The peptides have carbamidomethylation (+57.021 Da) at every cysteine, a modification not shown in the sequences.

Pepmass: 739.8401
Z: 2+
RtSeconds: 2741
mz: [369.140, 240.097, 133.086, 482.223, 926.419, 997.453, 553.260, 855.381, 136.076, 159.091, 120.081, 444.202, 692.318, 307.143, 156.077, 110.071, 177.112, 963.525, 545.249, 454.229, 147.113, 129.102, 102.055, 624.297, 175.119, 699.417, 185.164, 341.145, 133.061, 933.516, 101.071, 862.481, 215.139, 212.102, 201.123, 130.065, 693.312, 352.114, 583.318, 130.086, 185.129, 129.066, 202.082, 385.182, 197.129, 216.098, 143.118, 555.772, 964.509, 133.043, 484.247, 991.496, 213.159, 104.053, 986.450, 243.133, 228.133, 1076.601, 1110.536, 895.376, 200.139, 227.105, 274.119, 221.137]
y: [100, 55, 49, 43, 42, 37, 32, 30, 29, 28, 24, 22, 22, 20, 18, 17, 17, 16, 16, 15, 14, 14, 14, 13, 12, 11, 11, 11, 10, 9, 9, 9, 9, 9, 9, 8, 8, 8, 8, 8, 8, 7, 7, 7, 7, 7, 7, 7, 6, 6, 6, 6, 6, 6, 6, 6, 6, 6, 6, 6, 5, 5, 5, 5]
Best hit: (-17.03)-QQELAAYFTHCK, 0.99
Calculated mass: 1477.6660 Da; Bond coverage: 10 of 11; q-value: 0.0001; Measured neutral mass: 1477.666 Da; Order not fixed by the main ion series: Q1-Q2
Peaks accounted for:
101.071  imm(Q)
102.055  imm(E)
110.071  imm(H)
120.081  imm(F)
129.102  y1-H2O
130.086  y1-NH3
133.043  imm(C(cam))
136.076  imm(Y)
147.113  y1
185.129  int(LA)
212.102  a2
215.139  int(EL-CO)
240.097  b2
243.133  int(EL)
307.143  y2
341.145  a3
352.114  b3-NH3
369.140  b3
444.202  y3
454.229  a4
482.223  b4
545.249  y4
553.260  b5
555.772  y9 2+
624.297  b6
692.318  y5
855.381  y6
926.419  y7
997.453  y8
1110.536  y9

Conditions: Sampled organism(s): Arabidopsis thaliana. Sample details: material: anthers; time: flower stage 12-15; genotype: QQS overexpression (35S:QQS-GFP); extract: anti-GFP immunoprecipitation. Protein cleavage by trypsin. Recorded with HCD fragmentation (instrument: LTQ).